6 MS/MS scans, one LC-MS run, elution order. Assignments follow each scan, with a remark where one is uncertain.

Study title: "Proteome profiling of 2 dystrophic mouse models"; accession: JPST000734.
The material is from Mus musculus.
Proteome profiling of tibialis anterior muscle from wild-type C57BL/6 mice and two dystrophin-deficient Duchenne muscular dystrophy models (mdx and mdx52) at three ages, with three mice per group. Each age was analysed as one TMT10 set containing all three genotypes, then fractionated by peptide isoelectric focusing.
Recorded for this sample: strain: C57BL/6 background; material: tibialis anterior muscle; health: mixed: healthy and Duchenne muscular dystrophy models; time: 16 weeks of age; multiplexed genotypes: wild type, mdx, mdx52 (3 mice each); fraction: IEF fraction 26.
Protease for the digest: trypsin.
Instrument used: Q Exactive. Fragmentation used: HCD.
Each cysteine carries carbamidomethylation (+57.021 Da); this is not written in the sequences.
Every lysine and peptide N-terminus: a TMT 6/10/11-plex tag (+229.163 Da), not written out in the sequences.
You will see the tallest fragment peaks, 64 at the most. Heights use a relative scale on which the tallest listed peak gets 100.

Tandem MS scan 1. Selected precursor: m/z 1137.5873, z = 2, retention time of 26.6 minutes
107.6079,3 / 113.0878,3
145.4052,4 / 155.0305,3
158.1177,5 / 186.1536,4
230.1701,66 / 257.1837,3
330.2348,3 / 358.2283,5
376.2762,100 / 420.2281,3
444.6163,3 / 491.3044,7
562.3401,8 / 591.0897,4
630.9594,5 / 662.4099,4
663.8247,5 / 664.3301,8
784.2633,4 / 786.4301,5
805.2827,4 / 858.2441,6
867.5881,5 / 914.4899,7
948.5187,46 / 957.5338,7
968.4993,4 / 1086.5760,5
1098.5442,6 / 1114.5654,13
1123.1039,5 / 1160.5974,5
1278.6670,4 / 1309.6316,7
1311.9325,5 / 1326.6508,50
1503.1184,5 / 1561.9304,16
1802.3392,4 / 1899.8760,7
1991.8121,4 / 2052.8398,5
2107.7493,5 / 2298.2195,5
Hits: {"QREE(me)QAEPDGTEVADK": "40%", "QRE(me)EQAEPDGTEVADK": "40%"}
Positional isomers that this scan does not fully resolve.
What each peak is, taking the likeliest candidate: [(376.28, "y1"), (491.30, "y2"), (562.34, "y3"), (948.52, "y7"), (1160.60, "y9"), (358.23, "b1"), (786.43, "b4"), (914.49, "b5"), (1114.57, "b7"), (1326.65, "b9"), (663.82, "b9++"), (968.50, "b6-NH3"), (1309.63, "b9-NH3"), (330.23, "a1"), (1086.58, "a7"), (230.17, "whole tag"), (664.33, "b9++ isotope")]

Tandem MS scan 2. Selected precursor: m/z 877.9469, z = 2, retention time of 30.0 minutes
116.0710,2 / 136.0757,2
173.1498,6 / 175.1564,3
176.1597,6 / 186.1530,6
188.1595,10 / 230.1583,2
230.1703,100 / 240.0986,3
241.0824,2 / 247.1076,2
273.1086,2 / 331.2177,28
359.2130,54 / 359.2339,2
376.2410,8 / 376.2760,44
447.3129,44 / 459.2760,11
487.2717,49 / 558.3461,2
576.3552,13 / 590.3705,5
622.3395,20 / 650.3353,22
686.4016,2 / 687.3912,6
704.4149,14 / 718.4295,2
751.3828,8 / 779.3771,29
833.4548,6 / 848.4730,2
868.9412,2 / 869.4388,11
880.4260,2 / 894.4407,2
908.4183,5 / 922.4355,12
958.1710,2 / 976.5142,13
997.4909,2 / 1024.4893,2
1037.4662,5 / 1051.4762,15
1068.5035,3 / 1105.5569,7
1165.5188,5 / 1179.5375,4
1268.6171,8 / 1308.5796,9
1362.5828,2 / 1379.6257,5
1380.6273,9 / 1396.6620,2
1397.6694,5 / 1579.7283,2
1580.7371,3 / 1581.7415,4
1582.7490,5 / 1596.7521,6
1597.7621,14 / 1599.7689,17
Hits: {"EQYEE(me)EQEAK": "90%"}
What each peak is: [(376.28, "y1"), (447.31, "y2"), (576.36, "y3"), (704.41, "y4"), (833.45, "y5"), (976.51, "y6"), (1105.56, "y7"), (1268.62, "y8"), (359.21, "b1"), (487.27, "b2"), (650.34, "b3"), (779.38, "b4"), (922.44, "b5"), (1051.48, "b6"), (1179.54, "b7"), (1308.58, "b8"), (1379.63, "b9"), (558.35, "y3-H2O"), (686.40, "y4-H2O"), (687.39, "y4-NH3"), (1362.58, "b9-NH3"), (331.22, "a1"), (459.28, "a2"), (622.34, "a3"), (751.38, "a4"), (894.44, "a5"), (868.94, "parent-H2O++"), (869.44, "parent-NH3++"), (273.11, "internal EE(me)"), (136.08, "immonium Y"), (230.17, "whole tag")]

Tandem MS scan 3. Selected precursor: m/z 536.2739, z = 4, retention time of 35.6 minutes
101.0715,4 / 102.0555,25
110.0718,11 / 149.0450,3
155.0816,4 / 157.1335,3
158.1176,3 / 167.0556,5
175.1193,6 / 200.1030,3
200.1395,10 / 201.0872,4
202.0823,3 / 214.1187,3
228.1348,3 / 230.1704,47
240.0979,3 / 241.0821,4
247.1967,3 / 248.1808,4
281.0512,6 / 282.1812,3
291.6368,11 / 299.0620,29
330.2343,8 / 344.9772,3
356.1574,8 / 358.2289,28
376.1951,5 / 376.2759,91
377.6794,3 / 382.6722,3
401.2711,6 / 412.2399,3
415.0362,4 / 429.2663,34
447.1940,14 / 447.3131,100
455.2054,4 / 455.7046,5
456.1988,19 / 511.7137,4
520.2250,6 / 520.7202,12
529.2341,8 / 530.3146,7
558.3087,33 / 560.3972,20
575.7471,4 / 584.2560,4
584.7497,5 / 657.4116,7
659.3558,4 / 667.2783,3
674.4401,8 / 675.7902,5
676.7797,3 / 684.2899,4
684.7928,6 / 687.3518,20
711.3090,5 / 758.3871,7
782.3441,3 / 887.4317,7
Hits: no confident match

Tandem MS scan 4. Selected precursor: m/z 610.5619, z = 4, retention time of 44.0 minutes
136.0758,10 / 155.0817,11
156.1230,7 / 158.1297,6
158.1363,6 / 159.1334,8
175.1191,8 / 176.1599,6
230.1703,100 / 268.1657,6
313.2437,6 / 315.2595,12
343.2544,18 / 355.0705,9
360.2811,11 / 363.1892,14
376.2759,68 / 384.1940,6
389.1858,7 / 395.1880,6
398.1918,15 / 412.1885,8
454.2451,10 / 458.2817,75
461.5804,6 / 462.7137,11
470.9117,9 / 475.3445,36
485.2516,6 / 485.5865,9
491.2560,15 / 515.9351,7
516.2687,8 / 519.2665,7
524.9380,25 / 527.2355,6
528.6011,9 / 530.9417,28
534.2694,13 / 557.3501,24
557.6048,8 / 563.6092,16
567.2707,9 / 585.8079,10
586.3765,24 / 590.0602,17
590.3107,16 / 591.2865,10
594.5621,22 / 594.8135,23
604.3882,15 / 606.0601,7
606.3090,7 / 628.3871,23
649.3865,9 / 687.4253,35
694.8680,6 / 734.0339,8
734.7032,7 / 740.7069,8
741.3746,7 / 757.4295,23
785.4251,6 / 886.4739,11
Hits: {"IDVAEEEKYDM(ox)EVK with a calcium ion in place of two protons (+37.947 Da); the site is not settled": "90%"}
What each peak is: [(376.28, "y1"), (475.34, "y2"), (395.19, "y4++"), (343.25, "b1"), (458.28, "b2"), (557.35, "b3"), (628.39, "b4"), (757.43, "b5"), (886.47, "b6"), (363.19, "y4-CH4SO++"), (315.26, "a1"), (594.56, "parent-CH4SO++++"), (606.06, "parent-H2O++++"), (606.31, "parent-NH3++++"), (136.08, "immonium Y"), (230.17, "whole tag"), (594.81, "parent-CH4SO++++ isotope")]

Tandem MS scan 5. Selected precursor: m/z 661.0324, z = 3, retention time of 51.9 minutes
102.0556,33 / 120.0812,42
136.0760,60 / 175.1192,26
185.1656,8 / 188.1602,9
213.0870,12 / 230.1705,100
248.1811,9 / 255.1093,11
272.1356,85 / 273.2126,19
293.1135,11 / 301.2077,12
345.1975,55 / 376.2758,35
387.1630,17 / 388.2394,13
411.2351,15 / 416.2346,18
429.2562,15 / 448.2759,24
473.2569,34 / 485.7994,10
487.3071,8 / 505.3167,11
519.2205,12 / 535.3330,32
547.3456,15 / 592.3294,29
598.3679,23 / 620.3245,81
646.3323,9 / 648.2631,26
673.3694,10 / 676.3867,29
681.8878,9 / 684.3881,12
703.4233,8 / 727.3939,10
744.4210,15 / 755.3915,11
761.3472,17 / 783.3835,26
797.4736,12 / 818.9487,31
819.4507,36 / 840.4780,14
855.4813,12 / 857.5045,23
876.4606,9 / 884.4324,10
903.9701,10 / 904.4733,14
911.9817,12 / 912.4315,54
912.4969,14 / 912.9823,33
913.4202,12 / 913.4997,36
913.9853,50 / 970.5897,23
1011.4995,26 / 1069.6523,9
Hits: {"DAGFYEVILKDD(-h2o)R": "90%"}
What each peak is: [(175.12, "y1"), (272.14, "y2"), (387.16, "y3"), (744.42, "y4"), (857.50, "y5"), (429.26, "y5++"), (970.59, "y6"), (485.80, "y6++"), (1069.65, "y7"), (535.33, "y7++"), (818.95, "y12++"), (345.20, "b1"), (416.23, "b2"), (473.26, "b3"), (620.32, "b4"), (783.38, "b5"), (912.43, "b6"), (1011.50, "b7"), (855.48, "b11++"), (255.11, "y2-NH3"), (727.39, "y4-NH3"), (840.48, "y5-NH3"), (388.24, "a2"), (592.33, "a4"), (755.39, "a5"), (884.43, "a6"), (293.11, "internal YE"), (102.06, "immonium E"), (120.08, "immonium F"), (136.08, "immonium Y"), (230.17, "whole tag"), (819.45, "y12++ isotope")]

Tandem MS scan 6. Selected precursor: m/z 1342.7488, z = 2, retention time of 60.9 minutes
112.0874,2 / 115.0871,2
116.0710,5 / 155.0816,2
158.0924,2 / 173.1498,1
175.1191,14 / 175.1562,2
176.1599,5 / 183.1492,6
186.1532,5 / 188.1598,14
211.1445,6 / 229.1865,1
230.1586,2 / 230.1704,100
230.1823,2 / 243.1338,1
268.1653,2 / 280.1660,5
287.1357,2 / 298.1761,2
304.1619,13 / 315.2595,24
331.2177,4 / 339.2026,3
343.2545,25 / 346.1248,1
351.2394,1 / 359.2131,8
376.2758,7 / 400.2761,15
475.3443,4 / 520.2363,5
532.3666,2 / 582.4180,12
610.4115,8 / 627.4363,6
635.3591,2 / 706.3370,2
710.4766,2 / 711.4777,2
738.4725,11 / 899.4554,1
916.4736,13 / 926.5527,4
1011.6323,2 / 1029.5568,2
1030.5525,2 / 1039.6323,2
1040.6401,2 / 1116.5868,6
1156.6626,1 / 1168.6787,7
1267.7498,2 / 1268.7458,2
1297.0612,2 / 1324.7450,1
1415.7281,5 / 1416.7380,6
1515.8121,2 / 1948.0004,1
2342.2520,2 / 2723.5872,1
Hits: {"IGPLQSTLEVGLESLPLSVSEER at M+2": "99%"}
What each peak is: [(175.12, "y1"), (304.16, "y2"), (520.24, "y4"), (706.34, "y6"), (916.47, "y8"), (1029.56, "y9"), (1116.59, "y10"), (1415.73, "y13"), (343.25, "b1"), (400.28, "b2"), (610.41, "b4"), (738.47, "b5"), (926.55, "b7"), (1039.63, "b8"), (1168.68, "b9"), (1267.75, "b10"), (158.09, "y1-NH3"), (287.14, "y2-NH3"), (899.46, "y8-NH3"), (315.26, "a1"), (582.42, "a4"), (710.48, "a5"), (155.08, "internal GP"), (183.15, "internal PL-CO"), (211.14, "internal PL"), (243.13, "internal LE"), (268.17, "internal GPL"), (280.17, "internal SLP-H2O"), (298.18, "internal SLP"), (339.20, "internal PLQ"), (346.12, "internal SEE"), (112.09, "immonium R-NH3"), (230.17, "whole tag"), (711.48, "a5 isotope"), (1030.55, "y9 isotope"), (1040.64, "b8 isotope"), (1268.75, "b10 isotope"), (1416.74, "y13 isotope")]